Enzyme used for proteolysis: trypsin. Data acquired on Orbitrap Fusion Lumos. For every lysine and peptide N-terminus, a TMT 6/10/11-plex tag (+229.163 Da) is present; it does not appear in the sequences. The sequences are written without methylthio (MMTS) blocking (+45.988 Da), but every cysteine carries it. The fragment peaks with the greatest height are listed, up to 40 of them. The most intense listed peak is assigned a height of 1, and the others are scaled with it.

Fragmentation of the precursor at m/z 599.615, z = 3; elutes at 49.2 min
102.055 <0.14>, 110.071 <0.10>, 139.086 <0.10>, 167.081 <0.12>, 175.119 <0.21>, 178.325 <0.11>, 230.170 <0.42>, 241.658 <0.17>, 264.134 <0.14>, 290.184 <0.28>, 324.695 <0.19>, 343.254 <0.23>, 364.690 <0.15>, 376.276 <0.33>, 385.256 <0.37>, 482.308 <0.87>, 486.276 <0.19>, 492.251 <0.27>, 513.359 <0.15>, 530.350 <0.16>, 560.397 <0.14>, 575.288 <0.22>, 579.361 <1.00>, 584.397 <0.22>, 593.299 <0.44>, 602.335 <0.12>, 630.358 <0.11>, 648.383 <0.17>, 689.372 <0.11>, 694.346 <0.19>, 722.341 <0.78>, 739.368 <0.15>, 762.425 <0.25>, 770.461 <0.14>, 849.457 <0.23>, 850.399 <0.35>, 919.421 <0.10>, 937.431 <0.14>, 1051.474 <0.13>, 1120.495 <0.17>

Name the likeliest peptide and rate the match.
ICTEQSNS(ph)PPPIR 0.99

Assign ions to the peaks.
imm(E) at 102.055; y1 at 175.119; tag ion at 230.170; y4^2 at 241.658; y5^2 at 290.184; y6-H3PO4^2 at 324.695; b1 at 343.254; y3 at 385.256; y4 at 482.308; b2 at 492.251; b3-H2O at 575.288; y5 at 579.361; b3 at 593.299; y6-H3PO4 at 648.383; a4 at 694.346; b4 at 722.341; y7-H3PO4 at 762.425; y8-H3PO4 at 849.457; b5 at 850.399; b6-H2O at 919.421; b6 at 937.431; b7 at 1051.474; b8-H3PO4 at 1120.495

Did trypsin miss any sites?
The peptide contains none.

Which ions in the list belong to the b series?
b1, b2, b3, b4, b5, b6 and b7.

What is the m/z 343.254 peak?
That peak, m/z 343.254, is b1: the first residue (I), charge 1+.